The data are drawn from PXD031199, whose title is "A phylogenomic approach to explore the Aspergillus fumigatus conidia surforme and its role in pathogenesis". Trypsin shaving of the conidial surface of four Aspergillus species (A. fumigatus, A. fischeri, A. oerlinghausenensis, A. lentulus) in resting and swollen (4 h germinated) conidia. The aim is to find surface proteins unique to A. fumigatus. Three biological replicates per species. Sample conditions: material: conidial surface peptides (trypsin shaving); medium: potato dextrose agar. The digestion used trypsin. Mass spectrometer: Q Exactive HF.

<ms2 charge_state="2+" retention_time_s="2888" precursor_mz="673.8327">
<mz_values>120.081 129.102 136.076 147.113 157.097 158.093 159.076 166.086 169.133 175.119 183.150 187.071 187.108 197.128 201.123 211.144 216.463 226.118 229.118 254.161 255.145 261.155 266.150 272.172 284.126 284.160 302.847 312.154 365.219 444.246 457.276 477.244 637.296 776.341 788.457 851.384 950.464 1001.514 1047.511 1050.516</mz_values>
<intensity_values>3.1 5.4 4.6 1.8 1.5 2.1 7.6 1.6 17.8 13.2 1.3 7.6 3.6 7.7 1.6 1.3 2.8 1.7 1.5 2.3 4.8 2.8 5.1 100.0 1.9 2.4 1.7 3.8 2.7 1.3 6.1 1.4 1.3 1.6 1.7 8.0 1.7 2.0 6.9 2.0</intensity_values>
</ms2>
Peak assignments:
imm(Y)	136.076
y1-NH3	158.093
a2	159.076
PV-CO internal	169.133
y1	175.119
IP-CO internal	183.150
b2	187.071
VS internal	187.108
PV internal	197.128
IP internal	211.144
y2-H2O	254.161
y2-NH3	255.145
y2	272.172
PVS(+27.99) internal	312.154
y5	637.296
y7	851.384
y8	950.464
y9	1047.511
Leading candidate: DAIPVS(+27.99)VSYDPR - 85%
Modifications: formylation on S6; Precursor error: -0.4 ppm; Backbone bonds with an ion: 7 of 11; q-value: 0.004; Observed mass: 1345.651 Da; Residues the ladder does not order: D1-A2, S6-V7, S8-D10